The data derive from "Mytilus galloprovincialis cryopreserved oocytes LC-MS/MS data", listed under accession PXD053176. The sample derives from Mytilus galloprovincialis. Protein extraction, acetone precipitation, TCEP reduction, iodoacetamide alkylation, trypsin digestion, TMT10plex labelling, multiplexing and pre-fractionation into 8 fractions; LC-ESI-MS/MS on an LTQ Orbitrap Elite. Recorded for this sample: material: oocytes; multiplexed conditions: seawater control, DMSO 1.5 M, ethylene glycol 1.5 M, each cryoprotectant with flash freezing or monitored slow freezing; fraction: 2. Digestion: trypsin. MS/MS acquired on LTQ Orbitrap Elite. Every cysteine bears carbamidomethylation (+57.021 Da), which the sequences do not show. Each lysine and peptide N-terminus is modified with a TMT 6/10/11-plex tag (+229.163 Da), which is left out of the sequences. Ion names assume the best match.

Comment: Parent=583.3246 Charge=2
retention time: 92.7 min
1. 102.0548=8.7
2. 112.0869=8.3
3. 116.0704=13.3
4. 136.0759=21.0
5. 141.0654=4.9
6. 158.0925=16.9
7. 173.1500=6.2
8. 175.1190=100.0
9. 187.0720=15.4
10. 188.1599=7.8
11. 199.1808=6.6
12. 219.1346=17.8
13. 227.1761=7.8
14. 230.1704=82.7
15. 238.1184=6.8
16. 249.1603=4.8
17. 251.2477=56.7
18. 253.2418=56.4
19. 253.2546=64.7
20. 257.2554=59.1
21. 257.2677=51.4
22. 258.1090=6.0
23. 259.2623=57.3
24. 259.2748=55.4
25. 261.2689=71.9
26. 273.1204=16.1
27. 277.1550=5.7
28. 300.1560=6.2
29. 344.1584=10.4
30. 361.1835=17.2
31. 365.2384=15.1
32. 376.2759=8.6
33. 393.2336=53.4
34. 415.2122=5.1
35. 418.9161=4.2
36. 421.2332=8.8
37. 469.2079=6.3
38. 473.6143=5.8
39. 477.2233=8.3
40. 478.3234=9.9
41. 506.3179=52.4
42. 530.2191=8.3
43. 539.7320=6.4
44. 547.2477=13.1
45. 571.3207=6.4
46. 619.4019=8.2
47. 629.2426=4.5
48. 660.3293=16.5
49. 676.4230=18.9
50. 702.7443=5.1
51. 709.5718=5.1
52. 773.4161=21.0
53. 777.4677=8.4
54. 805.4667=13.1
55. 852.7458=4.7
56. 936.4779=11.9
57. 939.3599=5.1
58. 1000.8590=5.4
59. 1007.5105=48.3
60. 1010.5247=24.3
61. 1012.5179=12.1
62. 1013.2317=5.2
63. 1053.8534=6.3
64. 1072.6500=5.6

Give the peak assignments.
175.1190 -> y1 | 361.1835 -> y3 | 547.2477 -> y5 | 660.3293 -> y6 | 773.4161 -> y7 | 393.2336 -> b1 | 506.3179 -> b2 | 619.4019 -> b3 | 676.4230 -> b4 | 805.4667 -> b5 | 158.0925 -> y1-NH3 | 273.1204 -> y2-NH3 | 344.1584 -> y3-NH3 | 530.2191 -> y5-NH3 | 365.2384 -> a1 | 478.3234 -> a2 | 777.4677 -> a5 | 258.1090 -> internal-GEA | 300.1560 -> internal-IGE | 102.0548 -> imm. E | 112.0869 -> imm. R-NH3 | 136.0759 -> imm. Y | 230.1704 -> cleaved tag

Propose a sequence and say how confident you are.
YIIGEADR (firm)

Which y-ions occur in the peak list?
y1, y3, y5, y6 and y7.

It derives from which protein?
DUF155 domain-containing protein (MGAL_10B014464, A0A8B6CD35), residues 243 to 250; the same sequence is also encoded elsewhere (other genes: 1).